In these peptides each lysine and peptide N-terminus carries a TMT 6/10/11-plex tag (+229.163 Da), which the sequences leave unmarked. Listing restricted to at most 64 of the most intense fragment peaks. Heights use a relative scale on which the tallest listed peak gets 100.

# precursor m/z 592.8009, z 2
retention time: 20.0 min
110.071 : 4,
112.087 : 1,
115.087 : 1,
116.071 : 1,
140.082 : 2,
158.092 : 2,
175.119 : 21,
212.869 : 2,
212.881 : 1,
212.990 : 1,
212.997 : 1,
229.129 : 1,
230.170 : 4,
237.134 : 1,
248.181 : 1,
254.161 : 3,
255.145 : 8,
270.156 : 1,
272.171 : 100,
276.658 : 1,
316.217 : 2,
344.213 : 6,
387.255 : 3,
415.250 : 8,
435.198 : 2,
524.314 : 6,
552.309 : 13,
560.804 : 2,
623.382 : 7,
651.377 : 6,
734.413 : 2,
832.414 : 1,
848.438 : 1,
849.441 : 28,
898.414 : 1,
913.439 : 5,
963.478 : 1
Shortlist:
* NAHVM[Oxidation]DPR, probability 0.99
Theoretical neutral mass: 1183.5971 Da | Precursor error: -8.3 ppm | Explained intensity: 92% | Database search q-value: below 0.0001 | Protein: NADH dehydrogenase [ubiquinone] 1 alpha subcomplex subunit 6 (NDUFA6, A0A9L0T724) | Residues: 209-216 | Species: Equus caballus | Observed mass: 1183.587 Da | Residues whose order the peaks leave open: M5-D6
Annotation:
110.071 : 4 imm. H,
112.087 : 1 imm. R-NH3,
115.087 : 1 ?,
116.071 : 1 ?,
140.082 : 2 ?,
158.092 : 2 y(1)-NH3,
175.119 : 21 y(1),
212.869 : 2 ?,
212.881 : 1 ?,
212.990 : 1 ?,
212.997 : 1 ?,
229.129 : 1 ?,
230.170 : 4 cleaved tag,
237.134 : 1 HV internal,
248.181 : 1 ?,
254.161 : 3 y(2)-H2O,
255.145 : 8 y(2)-NH3,
270.156 : 1 ?,
272.171 : 100 y(2),
276.658 : 1 ?,
316.217 : 2 a(1),
344.213 : 6 b(1),
387.255 : 3 a(2),
415.250 : 8 b(2),
435.198 : 2 ?,
524.314 : 6 a(3),
552.309 : 13 b(3),
560.804 : 2 p-CH4SO^2+,
623.382 : 7 a(4),
651.377 : 6 b(4),
734.413 : 2 b(5)-CH4SO,
832.414 : 1 ?,
848.438 : 1 ?,
849.441 : 28 b(6)-CH4SO,
898.414 : 1 ?,
913.439 : 5 b(6),
963.478 : 1 ?

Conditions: This sample is of Equus caballus origin. Recorded for this sample: strain: Warmblood; material: gluteus medius muscle; mixed groups: myofibrillar myopathy and control horses in one TMT10 set; extract: RIPA buffer protein extract, tryptic peptides. The proteins had been digested by trypsin. Source instrument: Q Exactive HF.